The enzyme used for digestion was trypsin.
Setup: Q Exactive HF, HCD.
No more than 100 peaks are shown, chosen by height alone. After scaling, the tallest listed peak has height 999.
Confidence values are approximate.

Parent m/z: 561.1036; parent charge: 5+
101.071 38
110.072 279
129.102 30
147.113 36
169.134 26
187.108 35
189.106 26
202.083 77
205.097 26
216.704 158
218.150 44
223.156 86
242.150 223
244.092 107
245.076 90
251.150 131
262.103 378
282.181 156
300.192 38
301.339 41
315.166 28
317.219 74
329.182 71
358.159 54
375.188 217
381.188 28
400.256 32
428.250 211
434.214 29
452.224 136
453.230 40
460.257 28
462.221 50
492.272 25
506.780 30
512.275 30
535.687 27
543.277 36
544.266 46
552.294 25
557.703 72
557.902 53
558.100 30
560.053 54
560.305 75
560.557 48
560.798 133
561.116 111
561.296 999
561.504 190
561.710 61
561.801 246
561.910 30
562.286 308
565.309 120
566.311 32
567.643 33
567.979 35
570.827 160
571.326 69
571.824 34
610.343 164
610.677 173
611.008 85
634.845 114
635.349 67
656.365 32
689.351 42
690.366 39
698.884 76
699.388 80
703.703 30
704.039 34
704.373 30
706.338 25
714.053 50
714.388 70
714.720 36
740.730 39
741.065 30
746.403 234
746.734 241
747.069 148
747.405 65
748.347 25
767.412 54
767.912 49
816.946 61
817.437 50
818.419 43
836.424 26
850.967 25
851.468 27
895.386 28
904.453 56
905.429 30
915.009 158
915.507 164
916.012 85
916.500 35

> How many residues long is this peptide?
Length: 25 residues.

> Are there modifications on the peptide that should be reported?
No modification to report.

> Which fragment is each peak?
y1 +K 147.113, y10²⁺ 570.827, y12²⁺ +QQ 698.884, y14²⁺ +VH 816.946, y16²⁺ +PV 915.009, y16³⁺ 610.343, y19³⁺ +SSH 714.053, y20³⁺ +P 746.403, b2 +HL 251.150, b4 +SN 452.224, b5 +L 565.309, b8 +PSS 836.424, b12²⁺ 634.845, y1-H2O 129.102, y12-NH3²⁺ 690.366, b4-H2O 434.214, b8-H2O 818.419, a2 223.156, p-NH3⁵⁺ 557.703, int. LSN 315.166, int. LSNL 428.250, imm. Q 101.071, imm. H 110.072, b4 13C 453.230, p-NH3⁵⁺ 13C 557.902, p-NH3⁵⁺ 13C2 558.100, b5 13C 566.311, y10²⁺ 13C 571.326, y10²⁺ 13C2 571.824, y16³⁺ 13C 610.677, y16³⁺ 13C2 611.008, b12²⁺ 13C 635.349, y12²⁺ 13C 699.388, y19³⁺ 13C 714.388, y19³⁺ 13C2 714.720, y20³⁺ 13C 746.734, y20³⁺ 13C2 747.069, y20³⁺ 13C3 747.405, y16²⁺ 13C 915.507, y16²⁺ 13C2 916.012

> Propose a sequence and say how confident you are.
HLSNLPSSHPVVHQQPARSEVPRTK (confidence 99%)

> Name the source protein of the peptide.
APC membrane recruitment protein 2 (Amer2, Q8CCJ4), residues 615 to 639.

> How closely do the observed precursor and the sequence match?
The calculated m/z comes out at 561.1042, for an error of -1.0 ppm.